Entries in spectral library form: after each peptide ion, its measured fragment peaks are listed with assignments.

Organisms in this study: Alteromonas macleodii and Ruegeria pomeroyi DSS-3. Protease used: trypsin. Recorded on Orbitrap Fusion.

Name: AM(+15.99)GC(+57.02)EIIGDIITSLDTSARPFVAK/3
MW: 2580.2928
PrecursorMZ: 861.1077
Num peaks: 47
155.081 87 b2-CH4SO
157.133 23
159.077 14
159.091 19
169.133 30
173.092 32
175.119 38
183.149 39
197.127 27
199.181 23
201.087 22
201.123 32 y2-NH3
202.053 90
211.144 20
215.138 30
218.059 24
219.079 79 b2
228.096 16
229.118 30
240.133 15
244.129 60
258.145 19
274.187 17
276.101 19 b3
286.140 69 IGD internal
288.200 23
300.152 21
347.101 67 GC(+57.02)E internal
369.171 19
371.231 34
399.221 30 IIGD internal
460.188 60 GC(+57.02)EI internal
511.247 20
565.179 22 b5
809.490 27
875.517 26 y8
895.984 76 y17^2
952.519 33 y18^2
953.029 88
976.552 83 y9
1009.552 34
1091.573 79 y10
1182.601 76 b22^2
1204.664 27 y11
1291.686 38 y12
1392.754 100 y13
1505.846 34 y14
Estimated confidence: 99%